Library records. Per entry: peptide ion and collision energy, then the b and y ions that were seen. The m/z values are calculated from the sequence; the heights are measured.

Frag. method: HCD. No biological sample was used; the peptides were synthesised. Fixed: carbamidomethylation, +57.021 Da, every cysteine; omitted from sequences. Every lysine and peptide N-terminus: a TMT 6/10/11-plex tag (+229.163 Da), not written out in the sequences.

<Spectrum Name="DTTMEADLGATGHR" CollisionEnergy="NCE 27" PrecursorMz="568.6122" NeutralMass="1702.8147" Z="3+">
<mz>175.119 235.627 271.146 299.656 312.178 356.198 369.199 413.712 446.245 449.230 470.247 513.752 541.284 547.292 598.306 678.333 680.320 711.390 765.359 807.376 826.417 878.413 897.454 993.440 1026.496 1106.524</mz>
<ab>6 3 4 11 2 17 13 7 2 7 21 2 20 26 100 35 2 16 1 24 16 6 8 42 2 2</ab>
<assignment>"y1" "y4++" "y5++" "y6++" "y2" "y7++" "y3" "y8++" "b2" "y9++" "y4" "y10++" "y5" "b3" "y6" "b4" "y13++" "y7" "b13++" "b5" "y8" "b6" "y9" "b7" "y10" "b8"</assignment>
</Spectrum>

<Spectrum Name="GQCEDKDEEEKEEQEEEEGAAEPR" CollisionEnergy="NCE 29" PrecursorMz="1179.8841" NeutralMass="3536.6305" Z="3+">
<mz>272.172 600.310 646.321 729.353 819.350 930.445 1083.035 1124.009 1147.557 1291.635 1340.629 1360.151 1405.150 1469.671 1633.740</mz>
<ab>100 11 11 11 33 11 11 33 22 22 11 44 11 11 56</ab>
<assignment>"y2" "y6" "b7++" "y7" "b5" "y14++" "b12++" "y17++" "b13++" "b7" "b16++" "y19++" "b17++" "b18++" "b22++"</assignment>
</Spectrum>

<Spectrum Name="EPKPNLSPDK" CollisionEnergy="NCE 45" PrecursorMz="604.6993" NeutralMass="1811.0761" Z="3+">
<mz>359.213 376.276 407.265 455.792 456.266 491.303 512.813 569.355 588.355 612.871 675.387 718.911 727.443 788.472 813.523 902.514 999.567 1024.619</mz>
<ab>67 100 14 3 7 14 30 10 65 7 29 4 10 7 5 5 36 4</ab>
<assignment>"b1" "y1" "b3++" "b4++" "b2" "y2" "b5++" "b6++" "y3" "b7++" "y4" "b9++" "y9++" "y5" "b3" "y6" "y7" "b5"</assignment>
</Spectrum>

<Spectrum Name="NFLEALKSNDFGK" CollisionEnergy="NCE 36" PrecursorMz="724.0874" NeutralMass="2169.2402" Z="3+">
<mz>344.213 376.276 433.297 491.282 580.366 604.366 627.366 637.897 681.413 719.427 733.408 783.948 795.948 804.445 809.435 840.490 896.468 914.024 917.529</mz>
<ab>43 43 29 29 86 29 14 43 14 43 43 14 100 29 14 29 43 29 14</ab>
<assignment>"b1" "y1" "y2" "b2" "y3" "b3" "y7++" "b7++" "b8++" "y9++" "b4" "y10++" "b10++" "b5" "y5" "y11++" "y6" "y12++" "b6"</assignment>
</Spectrum>

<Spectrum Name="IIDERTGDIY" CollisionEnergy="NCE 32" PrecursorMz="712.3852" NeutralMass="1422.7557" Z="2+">
<mz>182.081 295.165 343.254 428.758 456.338 479.282 507.793 565.306 571.365 700.408 724.362 853.405 968.432 1081.516 1129.605</mz>
<ab>5 1 15 6 7 1 2 100 75 8 9 78 7 17 2</ab>
<assignment>"y1" "y2" "b1" "b5++" "b2" "b6++" "b7++" "b8++" "b3" "b4" "y6" "y7" "y8" "y9" "b8"</assignment>
</Spectrum>

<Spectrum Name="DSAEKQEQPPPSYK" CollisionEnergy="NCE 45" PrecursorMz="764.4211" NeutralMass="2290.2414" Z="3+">
<mz>345.197 362.216 376.276 410.742 432.229 495.287 503.266 539.339 559.316 623.838 626.371 632.309 687.867 723.424 736.393 820.477 833.446 917.529 989.567 1117.625 1246.668 1374.727</mz>
<ab>36 16 50 21 22 18 24 36 29 48 45 43 29 100 4 81 8 29 10 9 7 3</ab>
<assignment>"b1" "y4++" "y1" "y5++" "b2" "b5++" "b3" "y2" "b6++" "b7++" "y3" "b4" "b8++" "y4" "b9++" "y5" "b11++" "y6" "b5" "b6" "b7" "b8"</assignment>
</Spectrum>

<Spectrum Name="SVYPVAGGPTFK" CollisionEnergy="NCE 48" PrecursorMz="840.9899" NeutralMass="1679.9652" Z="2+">
<mz>317.202 376.276 416.271 523.344 579.334 624.392 676.387 721.445 775.455 778.466 835.488 906.525 1102.646</mz>
<ab>100 19 52 10 24 2 3 5 2 3 3 3 1</ab>
<assignment>"b1" "y1" "b2" "y2" "b3" "y3" "b4" "y4" "b5" "y5" "y6" "y7" "y9"</assignment>
</Spectrum>

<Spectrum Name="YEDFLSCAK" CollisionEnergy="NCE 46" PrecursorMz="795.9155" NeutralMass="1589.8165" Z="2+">
<mz>376.276 393.234 447.313 522.276 607.344 637.303 694.376 784.371 807.460 897.456 954.528 984.488</mz>
<ab>18 24 10 21 6 100 9 17 2 5 2 2</ab>
<assignment>"y1" "b1" "y2" "b2" "y3" "b3" "y4" "b4" "y5" "b5" "y6" "b6"</assignment>
</Spectrum>

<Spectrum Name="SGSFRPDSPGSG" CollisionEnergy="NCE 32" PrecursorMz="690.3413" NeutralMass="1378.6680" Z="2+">
<mz>317.146 317.202 404.178 461.256 488.756 532.272 608.324 609.309 616.257 652.825 764.425 976.505 1063.480</mz>
<ab>12 3 5 2 100 17 2 3 4 7 3 3 4</ab>
<assignment>"y4" "b1" "y5" "b3" "b7++" "b8++" "b4" "b10++" "y7" "b11++" "b5" "b7" "y11"</assignment>
</Spectrum>

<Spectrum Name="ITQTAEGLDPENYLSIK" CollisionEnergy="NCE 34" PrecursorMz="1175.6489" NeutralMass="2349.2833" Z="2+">
<mz>343.254 376.276 444.302 489.360 572.361 576.392 673.408 689.476 744.445 852.539 873.488 930.509 966.582 1043.593 1158.620 1192.677 1307.704 1384.716 1420.788 1477.810 1498.759 1606.853 1677.890 1906.996</mz>
<ab>29 47 13 17 17 36 20 14 14 7 30 13 13 19 94 100 13 5 3 14 4 3 4 3</ab>
<assignment>"b1" "y1" "b2" "y2" "b3" "y3" "b4" "y4" "b5" "y5" "b6" "b7" "y6" "b8" "b9" "y8" "y9" "b11" "y10" "y11" "b12" "y12" "y13" "y15"</assignment>
</Spectrum>

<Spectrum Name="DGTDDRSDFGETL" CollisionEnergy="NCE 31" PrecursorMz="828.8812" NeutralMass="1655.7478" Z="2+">
<mz>233.150 345.197 445.214 546.244 618.293 619.778 648.289 712.810 733.320 763.334 924.442 1039.469 1312.565</mz>
<ab>20 35 10 100 60 10 10 50 30 25 20 30 15</ab>
<assignment>"y2" "b1" "b6++" "b8++" "b4" "b9++" "b10++" "b11++" "b5" "b12++" "y8" "y9" "y12"</assignment>
</Spectrum>

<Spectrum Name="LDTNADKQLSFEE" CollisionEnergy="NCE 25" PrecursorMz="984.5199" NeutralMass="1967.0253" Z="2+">
<mz>343.254 458.281 559.329 608.851 624.288 672.880 673.372 729.422 744.409 752.346 772.938 846.472 859.436 910.993 1109.604 1216.694 1224.631 1295.668 1409.711 1510.759</mz>
<ab>20 53 6 9 2 35 17 72 7 3 43 46 69 100 44 3 3 2 2 6</ab>
<assignment>"b1" "b2" "b3" "b7++" "y5" "b8++" "b4" "b9++" "b5" "y6" "b10++" "b11++" "b6" "b12++" "y7" "b7" "y8" "y9" "y10" "y11"</assignment>
</Spectrum>

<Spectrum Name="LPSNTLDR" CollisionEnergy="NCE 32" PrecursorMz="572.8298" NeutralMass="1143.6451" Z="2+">
<mz>175.119 290.146 343.254 401.706 403.230 504.278 527.339 618.321 641.382 705.353 742.430 802.405 855.514 970.541</mz>
<ab>51 1 45 2 1 1 3 1 10 3 17 100 6 36</ab>
<assignment>"y1" "y2" "b1" "y7++" "y3" "y4" "b3" "y5" "b4" "y6" "b5" "y7" "b6" "b7"</assignment>
</Spectrum>